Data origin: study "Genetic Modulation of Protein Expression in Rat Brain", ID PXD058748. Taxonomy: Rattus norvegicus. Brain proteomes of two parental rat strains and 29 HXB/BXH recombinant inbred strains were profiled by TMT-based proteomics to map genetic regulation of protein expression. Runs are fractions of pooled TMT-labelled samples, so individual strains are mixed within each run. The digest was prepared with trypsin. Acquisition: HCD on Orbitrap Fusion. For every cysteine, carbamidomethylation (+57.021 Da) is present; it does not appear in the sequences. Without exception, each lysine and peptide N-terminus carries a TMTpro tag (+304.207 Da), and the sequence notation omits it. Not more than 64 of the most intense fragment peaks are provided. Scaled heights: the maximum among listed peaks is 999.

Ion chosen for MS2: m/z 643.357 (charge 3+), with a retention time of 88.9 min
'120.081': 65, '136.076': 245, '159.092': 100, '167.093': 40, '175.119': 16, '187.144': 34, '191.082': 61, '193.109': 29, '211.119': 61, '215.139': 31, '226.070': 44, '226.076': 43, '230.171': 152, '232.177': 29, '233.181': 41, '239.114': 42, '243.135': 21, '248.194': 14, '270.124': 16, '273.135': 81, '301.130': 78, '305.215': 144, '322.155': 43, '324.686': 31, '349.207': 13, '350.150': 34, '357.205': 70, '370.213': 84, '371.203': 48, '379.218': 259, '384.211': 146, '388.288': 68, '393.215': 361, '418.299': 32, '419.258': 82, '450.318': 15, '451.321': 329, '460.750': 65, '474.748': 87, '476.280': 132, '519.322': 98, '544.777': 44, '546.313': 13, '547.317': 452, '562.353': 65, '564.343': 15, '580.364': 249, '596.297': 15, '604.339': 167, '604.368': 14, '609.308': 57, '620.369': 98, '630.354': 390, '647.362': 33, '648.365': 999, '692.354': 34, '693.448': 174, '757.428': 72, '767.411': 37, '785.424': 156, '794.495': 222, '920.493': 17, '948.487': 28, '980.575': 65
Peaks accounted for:
y1 +K: 451.32
y2 +E: 580.36
y3 +L: 693.45
y4 +T: 794.50
y5 +W: 980.58
b1 +N: 419.26
b2 +G: 476.28
b3 +A: 547.32
b4 +T: 648.37
b5 +H: 785.42
b5²⁺: 393.22
b6 +Y: 948.49
b6²⁺: 474.75
y2-H2O: 562.35
b4-H2O: 630.35
b5-H2O: 767.41
b5-H2O²⁺: 384.21
b8-H2O²⁺: 609.31
a3: 519.32
a4: 620.37
a5: 757.43
a6: 920.49
TL-CO internal: 187.14
TH-CO internal: 211.12
TL internal: 215.14
TH internal: 239.11
LE internal: 243.14
HY-CO internal: 273.14
HY internal: 301.13
YW-CO internal: 322.16
YW internal: 350.15
Imm-Y: 136.08
Imm-W: 159.09
intact tag: 305.22
Shortlist:
* NGATHYWTLEK (confidence 0.99)
Chemical formula: C76[13C]14H136N18[15N]4O24; Backbone bonds with an ion: 10 of 10; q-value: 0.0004; Source protein: Kinesin-like protein KIF1A (Kif1a, F1M4A4); Protein positions: 803-813